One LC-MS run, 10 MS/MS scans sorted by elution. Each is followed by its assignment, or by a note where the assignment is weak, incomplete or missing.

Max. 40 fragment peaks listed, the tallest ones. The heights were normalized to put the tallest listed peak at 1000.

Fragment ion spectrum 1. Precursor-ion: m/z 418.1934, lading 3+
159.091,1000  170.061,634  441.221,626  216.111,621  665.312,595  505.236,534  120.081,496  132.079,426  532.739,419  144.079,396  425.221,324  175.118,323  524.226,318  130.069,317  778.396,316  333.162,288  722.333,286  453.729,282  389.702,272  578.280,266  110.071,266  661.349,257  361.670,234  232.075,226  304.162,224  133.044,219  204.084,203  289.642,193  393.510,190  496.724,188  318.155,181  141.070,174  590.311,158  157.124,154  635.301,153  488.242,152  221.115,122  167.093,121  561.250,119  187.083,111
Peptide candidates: not identified

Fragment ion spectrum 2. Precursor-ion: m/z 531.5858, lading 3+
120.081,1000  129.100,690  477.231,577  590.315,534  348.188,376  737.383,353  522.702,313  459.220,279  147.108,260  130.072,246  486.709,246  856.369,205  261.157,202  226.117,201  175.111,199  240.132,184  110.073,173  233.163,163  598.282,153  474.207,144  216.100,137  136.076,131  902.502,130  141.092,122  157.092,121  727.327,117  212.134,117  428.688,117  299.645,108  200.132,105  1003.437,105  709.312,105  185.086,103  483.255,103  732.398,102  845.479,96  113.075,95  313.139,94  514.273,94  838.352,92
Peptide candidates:
1) [+26.0157]-VNKDDEEFIESNK (prob. 0.80)
2) none of these (prob. 0.20)
Ion assignments:
| m/z | ion |
|---|---|
| 120.081 | Imm-F |
| 240.132 | b2 |
| 261.157 | y2 |
| 299.645 | b5(2+) |
| 348.188 | y3 |
| 428.688 | b7(2+) |
| 459.220 | y4-H2O |
| 477.231 | y4 |
| 483.255 | b4 |
| 590.315 | y5 |
| 598.282 | b5 |
| 709.312 | b6-H2O |
| 727.327 | b6 |
| 737.383 | y6 |
| 838.352 | b7-H2O |
| 856.369 | b7 |
| 1003.437 | b8 |

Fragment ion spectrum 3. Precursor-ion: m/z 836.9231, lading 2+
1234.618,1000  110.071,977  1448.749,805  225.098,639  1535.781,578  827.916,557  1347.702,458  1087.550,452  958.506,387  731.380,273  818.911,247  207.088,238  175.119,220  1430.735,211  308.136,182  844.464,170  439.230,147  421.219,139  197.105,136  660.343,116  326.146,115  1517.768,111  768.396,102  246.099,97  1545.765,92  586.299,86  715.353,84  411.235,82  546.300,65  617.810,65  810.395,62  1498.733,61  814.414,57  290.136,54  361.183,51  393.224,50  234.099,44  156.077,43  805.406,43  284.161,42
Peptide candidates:
1) HSTIFENLANK[+57.0215]ADR (prob. 0.75)
2) none of these (prob. 0.25)
Ion assignments:
| m/z | ion |
|---|---|
| 110.071 | Imm-H |
| 175.119 | y1 |
| 197.105 | a2 |
| 207.088 | b2-H2O |
| 225.098 | b2 |
| 308.136 | b3-H2O |
| 326.146 | b3 |
| 361.183 | y3 |
| 411.235 | a4 |
| 421.219 | b4-H2O |
| 439.230 | b4 |
| 546.300 | y4 |
| 586.299 | b5 |
| 617.810 | y10(2+) |
| 660.343 | y5 |
| 731.380 | y6 |
| 768.396 | y13(2+) |
| 827.916 | parent-H2O(2+) |
| 844.464 | y7 |
| 958.506 | y8 |
| 1087.550 | y9 |
| 1234.618 | y10 |
| 1347.702 | y11 |
| 1430.735 | y12-H2O |
| 1448.749 | y12 |
| 1498.733 | b13 |
| 1517.768 | y13-H2O |
| 1535.781 | y13 |

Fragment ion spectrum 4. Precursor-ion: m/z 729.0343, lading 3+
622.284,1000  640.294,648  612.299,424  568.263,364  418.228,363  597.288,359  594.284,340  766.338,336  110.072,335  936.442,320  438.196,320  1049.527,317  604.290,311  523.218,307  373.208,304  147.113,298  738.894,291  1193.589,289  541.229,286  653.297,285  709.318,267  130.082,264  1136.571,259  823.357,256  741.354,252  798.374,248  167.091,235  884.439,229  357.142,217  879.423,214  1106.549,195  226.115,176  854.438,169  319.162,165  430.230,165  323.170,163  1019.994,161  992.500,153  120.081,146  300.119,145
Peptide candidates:
1) AEEEHLGILGPQLH[+57.0215]ADVGDK (prob. 0.35)
2) none of these (prob. 0.65)
Ion assignments:
| m/z | ion |
|---|---|
| 110.072 | Imm-H |
| 147.113 | y1 |
| 319.162 | y3 |
| 418.228 | y4 |
| 604.290 | y6 |
| 709.318 | b6 |
| 738.894 | y14(2+) |
| 766.338 | b7 |
| 798.374 | y7 |
| 879.423 | b8 |
| 884.439 | b16(2+) |
| 992.500 | b9 |
| 1019.994 | b19(2+) |
| 1049.527 | b10 |
| 1136.571 | y10 |
| 1193.589 | y11 |

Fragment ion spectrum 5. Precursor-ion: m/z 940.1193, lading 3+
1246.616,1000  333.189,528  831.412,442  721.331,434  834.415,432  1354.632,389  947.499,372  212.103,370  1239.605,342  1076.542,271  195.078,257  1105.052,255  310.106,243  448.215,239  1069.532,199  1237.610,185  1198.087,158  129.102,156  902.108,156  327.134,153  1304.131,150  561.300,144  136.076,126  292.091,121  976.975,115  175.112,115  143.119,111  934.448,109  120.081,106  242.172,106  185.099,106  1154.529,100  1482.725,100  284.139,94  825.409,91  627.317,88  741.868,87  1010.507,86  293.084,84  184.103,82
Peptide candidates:
1) NPDPWAK[+57.0215]NLNEKDYELLC[+57.0215]LDGTR (prob. 0.85)
2) none of these (prob. 0.15)
Ion assignments:
| m/z | ion |
|---|---|
| 136.076 | Imm-Y |
| 195.078 | b2-NH3 |
| 212.103 | b2 |
| 284.139 | internal PW |
| 310.106 | b3-NH3 |
| 327.134 | b3 |
| 333.189 | y3 |
| 448.215 | y4 |
| 561.300 | y5 |
| 721.331 | y6 |
| 741.868 | y12(2+) |
| 831.412 | y20(3+) |
| 834.415 | y7 |
| 902.108 | y22(3+) |
| 934.448 | parent-NH3(3+) |
| 947.499 | y8 |
| 976.975 | y16(2+) |
| 1069.532 | y17(2+) |
| 1076.542 | y9 |
| 1105.052 | y18(2+) |
| 1198.087 | y19(2+) |
| 1237.610 | y20-H2O(2+) |
| 1239.605 | y10 |
| 1246.616 | y20(2+) |
| 1304.131 | y21(2+) |
| 1354.632 | y11 |
| 1482.725 | y12 |

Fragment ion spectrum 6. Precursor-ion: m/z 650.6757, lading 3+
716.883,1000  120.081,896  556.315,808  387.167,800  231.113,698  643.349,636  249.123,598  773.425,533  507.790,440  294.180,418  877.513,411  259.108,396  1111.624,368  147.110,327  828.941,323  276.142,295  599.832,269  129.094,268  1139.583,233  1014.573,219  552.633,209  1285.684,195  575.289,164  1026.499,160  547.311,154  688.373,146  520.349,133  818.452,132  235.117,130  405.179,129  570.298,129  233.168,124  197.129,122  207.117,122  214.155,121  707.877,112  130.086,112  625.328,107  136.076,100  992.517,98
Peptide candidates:
1) EFQLFSSPHGK[+57.0215]DLLFK (prob. 0.60)
2) EFQLFSSPHGKD[+57.0215]LLFK (prob. 0.10)
3) none of these (prob. 0.30)
Localization is not certain.
Ion assignments under the best match:
| m/z | ion |
|---|---|
| 120.081 | Imm-F |
| 130.086 | y1-NH3 |
| 147.110 | y1 |
| 235.117 | internal PH |
| 249.123 | a2 |
| 259.108 | b2-H2O |
| 294.180 | y2 |
| 387.167 | b3-H2O |
| 405.179 | b3 |
| 507.790 | y8(2+) |
| 520.349 | y4 |
| 547.311 | y9-H2O(2+) |
| 556.315 | y9(2+) |
| 599.832 | y10(2+) |
| 643.349 | y11(2+) |
| 707.877 | y12-H2O(2+) |
| 716.883 | y12(2+) |
| 773.425 | y13(2+) |
| 828.941 | y14-NH3(2+) |
| 877.513 | y7 |
| 1014.573 | y8 |
| 1111.624 | y9 |
| 1285.684 | y11 |

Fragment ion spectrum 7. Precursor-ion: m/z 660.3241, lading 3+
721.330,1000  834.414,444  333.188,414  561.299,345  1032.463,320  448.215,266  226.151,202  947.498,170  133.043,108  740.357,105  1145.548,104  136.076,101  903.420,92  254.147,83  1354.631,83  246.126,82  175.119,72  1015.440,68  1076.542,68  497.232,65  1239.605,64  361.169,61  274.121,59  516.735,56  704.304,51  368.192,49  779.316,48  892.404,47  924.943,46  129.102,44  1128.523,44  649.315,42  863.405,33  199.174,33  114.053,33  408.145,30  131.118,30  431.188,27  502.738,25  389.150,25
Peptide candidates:
1) [+26.0157]-NLNEKDYELLC[+57.0215]LDGTR (prob. 0.85)
2) none of these (prob. 0.15)
Ion assignments:
| m/z | ion |
|---|---|
| 133.043 | Imm-C(cam) |
| 136.076 | Imm-Y |
| 175.119 | y1 |
| 246.126 | internal LC[+57.0215]-CO |
| 254.147 | b2 |
| 274.121 | internal LC[+57.0215] |
| 333.188 | y3 |
| 361.169 | y6(2+) |
| 368.192 | b3 |
| 389.150 | internal C[+57.0215]LD |
| 431.188 | y4-NH3 |
| 448.215 | y4 |
| 497.232 | b4 |
| 516.735 | b8(2+) |
| 561.299 | y5 |
| 704.304 | y6-NH3 |
| 721.330 | y6 |
| 740.357 | b6 |
| 834.414 | y7 |
| 863.405 | y14(2+) |
| 903.420 | b7 |
| 947.498 | y8 |
| 1015.440 | b8-NH3 |
| 1032.463 | b8 |
| 1076.542 | y9 |
| 1128.523 | b9-NH3 |
| 1145.548 | b9 |
| 1239.605 | y10 |
| 1354.631 | y11 |

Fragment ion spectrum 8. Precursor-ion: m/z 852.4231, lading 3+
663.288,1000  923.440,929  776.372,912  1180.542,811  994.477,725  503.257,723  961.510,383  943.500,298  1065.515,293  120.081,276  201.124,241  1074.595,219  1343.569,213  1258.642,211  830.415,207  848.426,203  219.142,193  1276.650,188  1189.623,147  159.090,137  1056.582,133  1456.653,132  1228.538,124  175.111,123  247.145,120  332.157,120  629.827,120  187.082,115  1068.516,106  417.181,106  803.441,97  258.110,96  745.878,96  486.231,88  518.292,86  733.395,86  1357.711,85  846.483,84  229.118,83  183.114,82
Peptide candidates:
1) EVGTPH[+57.0215]GIILDSVDAAFIC[+57.0215]PGSSR (prob. 0.65)
2) none of these (prob. 0.35)
Ion assignments:
| m/z | ion |
|---|---|
| 120.081 | Imm-F |
| 201.124 | a2 |
| 229.118 | b2 |
| 258.110 | internal DAA |
| 332.157 | y3-NH3 |
| 486.231 | y5-NH3 |
| 503.257 | y5 |
| 629.827 | b12-H2O(2+) |
| 663.288 | y6 |
| 745.878 | b14(2+) |
| 776.372 | y7 |
| 830.415 | b8-H2O |
| 848.426 | b8 |
| 923.440 | y8 |
| 943.500 | b9-H2O |
| 961.510 | b9 |
| 994.477 | y9 |
| 1056.582 | b10-H2O |
| 1065.515 | y10 |
| 1074.595 | b10 |
| 1180.542 | y11 |
| 1189.623 | b11 |
| 1258.642 | b12-H2O |
| 1276.650 | b12 |
| 1357.711 | b13-H2O |

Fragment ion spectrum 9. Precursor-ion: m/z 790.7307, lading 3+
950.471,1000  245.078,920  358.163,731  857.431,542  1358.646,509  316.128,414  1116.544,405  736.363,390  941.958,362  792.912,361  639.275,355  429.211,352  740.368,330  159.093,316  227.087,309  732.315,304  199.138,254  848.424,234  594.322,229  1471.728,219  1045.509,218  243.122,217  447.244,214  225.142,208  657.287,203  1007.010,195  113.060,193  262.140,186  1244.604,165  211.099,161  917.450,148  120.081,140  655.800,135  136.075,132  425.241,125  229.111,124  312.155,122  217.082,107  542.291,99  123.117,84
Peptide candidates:
1) EDLIWELLNQAQEH[+57.0215]FGKDK (prob. 0.55)
2) EDLIWELLNQAQE[+57.0215]HFGKDK (prob. 0.15)
3) none of these (prob. 0.30)
Localization is not certain.
Ion assignments under the best match:
| m/z | ion |
|---|---|
| 120.081 | Imm-F |
| 159.093 | Imm-W |
| 217.082 | a2 |
| 245.078 | b2 |
| 262.140 | y2 |
| 316.128 | internal WE |
| 358.163 | b3 |
| 429.211 | internal IWE |
| 594.322 | y5 |
| 736.363 | y12(2+) |
| 792.912 | y13(2+) |
| 848.424 | y14-H2O(2+) |
| 857.431 | y14(2+) |
| 917.450 | y7 |
| 941.958 | y15-NH3(2+) |
| 950.471 | y15(2+) |
| 1007.010 | y16(2+) |
| 1045.509 | y8 |
| 1116.544 | y9 |
| 1244.604 | y10 |
| 1358.646 | y11 |
| 1471.728 | y12 |

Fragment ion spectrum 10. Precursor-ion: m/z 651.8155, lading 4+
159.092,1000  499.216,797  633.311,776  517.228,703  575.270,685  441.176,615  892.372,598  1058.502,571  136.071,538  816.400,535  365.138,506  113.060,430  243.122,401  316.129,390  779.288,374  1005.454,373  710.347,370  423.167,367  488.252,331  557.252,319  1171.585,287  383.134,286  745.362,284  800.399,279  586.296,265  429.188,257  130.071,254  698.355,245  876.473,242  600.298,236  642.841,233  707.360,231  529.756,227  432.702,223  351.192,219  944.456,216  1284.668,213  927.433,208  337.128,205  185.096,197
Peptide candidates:
1) SM[+15.9949]GGK[+58.0055]EDLIWELLNQAQEHFGK (prob. 0.65)
2) none of these (prob. 0.35)
Ion assignments:
| m/z | ion |
|---|---|
| 159.092 | Imm-W |
| 316.129 | internal WE |
| 529.756 | y9(2+) |
| 586.296 | y10(2+) |
| 642.841 | y11(2+) |
| 698.355 | y12-H2O(2+) |
| 707.360 | y12(2+) |
| 745.362 | y6 |
| 779.288 | b7 |
| 800.399 | y13(2+) |
| 816.400 | y7 |
| 892.372 | b8 |
| 927.433 | y8-NH3 |
| 944.456 | y8 |
| 1005.454 | b9 |
| 1058.502 | y9 |
| 1171.585 | y10 |
| 1284.668 | y11 |

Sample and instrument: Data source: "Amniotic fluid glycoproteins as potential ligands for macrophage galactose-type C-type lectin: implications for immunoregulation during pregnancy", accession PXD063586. Taxon: Homo sapiens. The study tests whether human amniotic fluid glycoproteins bind the macrophage galactose-type C-type lectin (MGL, CLEC10A), a possible immunoregulatory route during pregnancy. Amniotic fluid proteins were isolated by MGL pull-down and by the GalNAc-binding lectins WFL and VVL, and identified by LC-MS/MS. MGL-isolated proteins were also separated by gel into fractions. Conditions of this sample: material: amniotic fluid. Digested with trypsin. Instrument for these spectra: Orbitrap Exploris 480.